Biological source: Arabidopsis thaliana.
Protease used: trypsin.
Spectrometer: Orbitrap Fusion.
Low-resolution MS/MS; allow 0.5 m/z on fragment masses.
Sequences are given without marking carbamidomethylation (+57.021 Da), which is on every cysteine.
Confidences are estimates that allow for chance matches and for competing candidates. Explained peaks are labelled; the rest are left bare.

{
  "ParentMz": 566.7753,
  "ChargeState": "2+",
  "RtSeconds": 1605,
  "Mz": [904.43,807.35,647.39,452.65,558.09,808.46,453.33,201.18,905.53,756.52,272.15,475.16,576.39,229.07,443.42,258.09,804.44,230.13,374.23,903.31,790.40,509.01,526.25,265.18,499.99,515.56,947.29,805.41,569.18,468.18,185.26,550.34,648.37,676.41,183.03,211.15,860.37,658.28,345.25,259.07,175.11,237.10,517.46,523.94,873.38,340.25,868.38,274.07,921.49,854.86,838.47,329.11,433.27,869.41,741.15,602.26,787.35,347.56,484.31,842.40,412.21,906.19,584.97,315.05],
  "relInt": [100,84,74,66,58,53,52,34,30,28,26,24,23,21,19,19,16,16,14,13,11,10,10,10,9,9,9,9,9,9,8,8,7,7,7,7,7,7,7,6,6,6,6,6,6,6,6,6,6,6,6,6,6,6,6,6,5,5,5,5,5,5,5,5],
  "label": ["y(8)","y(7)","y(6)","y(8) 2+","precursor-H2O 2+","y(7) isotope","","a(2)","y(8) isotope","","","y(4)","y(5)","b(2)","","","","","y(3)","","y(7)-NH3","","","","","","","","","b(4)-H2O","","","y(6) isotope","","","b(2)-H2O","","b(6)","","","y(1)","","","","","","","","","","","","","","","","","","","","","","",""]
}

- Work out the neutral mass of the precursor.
  The calculation (m/z − 1.00728) × 2 returns 1131.536 Da.

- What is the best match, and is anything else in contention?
  EVPCATTAQR
Conf.: 0.99